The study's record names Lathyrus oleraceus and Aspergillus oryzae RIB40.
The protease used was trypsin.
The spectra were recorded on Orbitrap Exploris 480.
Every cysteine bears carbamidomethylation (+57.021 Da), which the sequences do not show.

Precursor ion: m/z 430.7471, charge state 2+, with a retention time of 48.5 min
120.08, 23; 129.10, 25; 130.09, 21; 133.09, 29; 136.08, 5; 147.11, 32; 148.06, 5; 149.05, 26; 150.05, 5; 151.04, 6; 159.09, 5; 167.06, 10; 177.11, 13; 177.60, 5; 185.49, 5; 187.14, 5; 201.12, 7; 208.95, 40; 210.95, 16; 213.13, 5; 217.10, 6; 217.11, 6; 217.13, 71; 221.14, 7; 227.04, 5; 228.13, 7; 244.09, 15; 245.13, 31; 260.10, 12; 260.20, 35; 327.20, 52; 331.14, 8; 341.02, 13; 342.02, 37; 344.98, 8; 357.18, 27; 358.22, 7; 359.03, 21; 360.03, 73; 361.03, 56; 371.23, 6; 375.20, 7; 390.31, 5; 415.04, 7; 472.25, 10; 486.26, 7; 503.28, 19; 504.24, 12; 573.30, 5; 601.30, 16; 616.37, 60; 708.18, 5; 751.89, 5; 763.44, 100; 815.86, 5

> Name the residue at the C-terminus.
K (lysine).

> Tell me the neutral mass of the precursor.
Evaluating 2 × (m/z − 1.00728) gives 859.480 Da.

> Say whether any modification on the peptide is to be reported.
None to report.

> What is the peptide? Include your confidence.
#1 PFLNELK	0.99

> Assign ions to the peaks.
120.08 → imm F
129.10 → y1-H2O
130.09 → y1-NH3
147.11 → y1
217.13 → a2
228.13 → int. LN
244.09 → int. NE
245.13 → b2
260.20 → y2
357.18 → int. LNE
358.22 → b3
371.23 → y3-H2O
375.20 → int. FLN
472.25 → b4
486.26 → y4-NH3
503.28 → y4
504.24 → int. FLNE
601.30 → b5
616.37 → y5
763.44 → y6

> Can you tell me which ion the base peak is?
The peak at m/z 763.44 belongs to y6, i.e. the last 6 residues (FLNELK), charge 1+.

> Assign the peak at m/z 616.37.
Ion y5 is the peak at m/z 616.37: the last 5 residues (LNELK), charge 1+.

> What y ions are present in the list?
y1, y2, y4, y5 and y6.